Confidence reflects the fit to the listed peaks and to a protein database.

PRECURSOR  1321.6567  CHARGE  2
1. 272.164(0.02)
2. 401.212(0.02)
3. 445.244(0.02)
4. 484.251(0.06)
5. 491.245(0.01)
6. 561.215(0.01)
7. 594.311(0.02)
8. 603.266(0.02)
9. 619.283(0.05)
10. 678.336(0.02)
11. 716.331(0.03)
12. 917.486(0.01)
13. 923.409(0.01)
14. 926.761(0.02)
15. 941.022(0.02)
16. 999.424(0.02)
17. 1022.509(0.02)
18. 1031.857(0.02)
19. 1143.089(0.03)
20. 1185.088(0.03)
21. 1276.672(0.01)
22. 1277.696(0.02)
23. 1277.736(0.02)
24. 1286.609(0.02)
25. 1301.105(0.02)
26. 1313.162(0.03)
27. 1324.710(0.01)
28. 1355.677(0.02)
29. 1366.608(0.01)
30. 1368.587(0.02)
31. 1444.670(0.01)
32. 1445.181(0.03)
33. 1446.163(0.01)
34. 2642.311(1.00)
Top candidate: AQSANFPFC(cam)TIEPNIGVVNVPDPR
Estimated confidence: 0.60
Close rivals: something else, probability 0.40
Precursor neutral mass: 2641.299 Da
Annotated peaks: y(4) 484.251, b(6) 619.283, b(7) 716.331, b(12) 1366.608, precursor 2642.311

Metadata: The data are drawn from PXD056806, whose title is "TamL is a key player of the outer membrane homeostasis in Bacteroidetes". In terms of species, the sample is from Flavobacterium johnsoniae. Sample details: medium: CYE medium. Digestion enzyme: trypsin. Acquisition was done on timsTOF Pro.